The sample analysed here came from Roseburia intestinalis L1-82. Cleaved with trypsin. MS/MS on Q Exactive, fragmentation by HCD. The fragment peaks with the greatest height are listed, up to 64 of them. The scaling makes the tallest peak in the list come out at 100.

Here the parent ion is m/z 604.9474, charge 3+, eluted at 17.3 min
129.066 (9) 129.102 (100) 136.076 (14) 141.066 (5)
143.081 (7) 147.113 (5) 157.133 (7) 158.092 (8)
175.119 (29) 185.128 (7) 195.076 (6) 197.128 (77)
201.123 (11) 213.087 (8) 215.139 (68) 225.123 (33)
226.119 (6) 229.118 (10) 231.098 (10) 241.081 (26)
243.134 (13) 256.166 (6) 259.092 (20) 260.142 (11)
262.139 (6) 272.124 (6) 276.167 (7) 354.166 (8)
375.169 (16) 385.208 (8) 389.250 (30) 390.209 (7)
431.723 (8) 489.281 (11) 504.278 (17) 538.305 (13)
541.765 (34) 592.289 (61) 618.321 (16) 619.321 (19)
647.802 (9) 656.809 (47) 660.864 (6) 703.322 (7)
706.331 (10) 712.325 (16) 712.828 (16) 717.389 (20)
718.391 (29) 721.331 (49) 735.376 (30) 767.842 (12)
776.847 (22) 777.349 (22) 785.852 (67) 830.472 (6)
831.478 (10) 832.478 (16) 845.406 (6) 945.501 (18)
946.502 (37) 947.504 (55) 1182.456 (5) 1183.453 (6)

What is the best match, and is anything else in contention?
ELEEETGYRSDDLTR
Confidence in the match: 99%

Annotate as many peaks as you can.
136.08 imm. Y
158.09 y1-NH3+
175.12 y1+
201.12 internal-DL-CO
213.09 internal-ET-H2O
215.14 a2+
225.12 b2-H2O+
229.12 internal-DL
231.10 internal-ET
241.08 internal-EE-H2O
243.13 b2+
259.09 internal-EE
276.17 y2+
354.17 b3-H2O+
389.25 y3+
431.72 y7++
504.28 y4+
541.77 y9++
592.29 y10++
647.80 y11-H2O++
656.81 y11++
706.33 y6+
712.33 y12-H2O++
712.83 y12-H2O++ iso1
721.33 y12++
776.85 y13-H2O++
777.35 y13-H2O++ iso1
785.85 y13++
845.41 y7-NH3+

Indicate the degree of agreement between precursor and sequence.
Computed m/z 604.9464, giving +1.7 ppm error.